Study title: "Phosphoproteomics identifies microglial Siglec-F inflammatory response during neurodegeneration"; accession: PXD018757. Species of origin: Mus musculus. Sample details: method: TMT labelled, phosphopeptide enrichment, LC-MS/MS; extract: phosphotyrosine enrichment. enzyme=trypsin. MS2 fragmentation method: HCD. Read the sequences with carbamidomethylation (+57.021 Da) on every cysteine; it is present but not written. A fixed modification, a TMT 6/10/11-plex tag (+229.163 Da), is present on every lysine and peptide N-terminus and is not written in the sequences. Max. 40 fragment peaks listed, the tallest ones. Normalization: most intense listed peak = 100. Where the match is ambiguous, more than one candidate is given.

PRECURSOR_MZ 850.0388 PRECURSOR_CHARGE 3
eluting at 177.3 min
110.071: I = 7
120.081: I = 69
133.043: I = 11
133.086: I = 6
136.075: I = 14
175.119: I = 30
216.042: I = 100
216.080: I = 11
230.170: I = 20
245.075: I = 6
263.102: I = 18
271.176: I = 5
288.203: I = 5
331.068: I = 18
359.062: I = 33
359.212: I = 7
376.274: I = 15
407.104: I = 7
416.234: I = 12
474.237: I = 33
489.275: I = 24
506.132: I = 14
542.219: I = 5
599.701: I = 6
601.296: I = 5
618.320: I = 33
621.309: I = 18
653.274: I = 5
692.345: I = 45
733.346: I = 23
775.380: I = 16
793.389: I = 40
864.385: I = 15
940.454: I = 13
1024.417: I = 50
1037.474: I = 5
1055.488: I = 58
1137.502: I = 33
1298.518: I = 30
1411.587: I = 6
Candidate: EDFATFDY[Phospho]ILCMDESNLR
Reliability: 0.99
Elemental formula: C105[13C]4H164N24[15N]O39PS2
Calculated mass: 2547.0902 Da
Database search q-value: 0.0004
Species: Mus musculus
Neutral mass: 2547.095 Da
Annotated peaks: 120.081 (F immonium); 133.043 (C(cam) immonium); 136.075 (Y immonium); 175.119 (y_1+); 216.042 (Y(ph) immonium); 230.170 (whole tag); 245.075 (int(DE)); 263.102 (int(DF)); 271.176 (y_2-NH3+); 288.203 (y_2+); 331.068 (int(DY[Phospho]-CO)); 359.062 (int(DY[Phospho])); 359.212 (b_1+); 407.104 (int(CMD)); 474.237 (b_2+); 489.275 (y_4+); 506.132 (int(FDY[Phospho])); 601.296 (y_5-NH3+); 618.320 (y_5+); 621.309 (b_3+); 692.345 (b_4+); 733.346 (y_6+); 775.380 (b_5-H2O+); 793.389 (b_5+); 864.385 (y_7+); 940.454 (b_6+); 1024.417 (y_8+); 1037.474 (b_7-H2O+); 1055.488 (b_7+); 1137.502 (y_9+); 1298.518 (b_8+)